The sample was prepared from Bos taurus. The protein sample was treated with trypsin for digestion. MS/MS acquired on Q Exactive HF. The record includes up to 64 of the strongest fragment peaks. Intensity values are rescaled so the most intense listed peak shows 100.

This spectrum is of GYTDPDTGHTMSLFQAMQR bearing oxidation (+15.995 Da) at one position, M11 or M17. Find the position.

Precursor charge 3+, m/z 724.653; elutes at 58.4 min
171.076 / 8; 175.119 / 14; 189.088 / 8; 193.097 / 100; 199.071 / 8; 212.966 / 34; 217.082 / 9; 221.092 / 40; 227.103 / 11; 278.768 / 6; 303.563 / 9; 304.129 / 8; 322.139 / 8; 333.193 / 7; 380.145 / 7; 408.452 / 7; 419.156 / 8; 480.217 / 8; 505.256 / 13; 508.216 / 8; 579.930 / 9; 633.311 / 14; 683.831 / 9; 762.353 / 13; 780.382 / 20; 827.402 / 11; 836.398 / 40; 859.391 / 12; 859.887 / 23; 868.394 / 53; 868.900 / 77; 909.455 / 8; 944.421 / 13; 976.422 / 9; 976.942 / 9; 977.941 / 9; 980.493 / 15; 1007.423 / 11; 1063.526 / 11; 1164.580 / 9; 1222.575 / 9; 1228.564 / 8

On the basis of y5 at 633.311, y6 at 780.382 and y8 at 980.493, the site that fits is M11, not M17. GYTDPDTGHTM[Oxidation]SLFQAMQR, with M11 as the site.

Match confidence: 99%
Assignments: {"y1": 175.12, "TD-CO internal": 189.09, "a2": 193.10, "TD-H2O internal": 199.07, "TD internal": 217.08, "b2": 221.09, "b3-H2O": 304.13, "b3": 322.14, "YTD internal": 380.15, "b4-H2O": 419.16, "y4": 505.26, "PDTGH internal": 508.22, "y5": 633.31, "y13++": 762.35, "y6": 780.38, "y15-CH4SO++": 836.40, "y15-H2O++": 859.39, "y15-NH3++": 859.89, "y15++": 868.39, "y15++ isotope": 868.90, "y17++": 976.42, "y8": 980.49, "y9-CH4SO": 1063.53, "y10-CH4SO": 1164.58, "y10": 1228.56}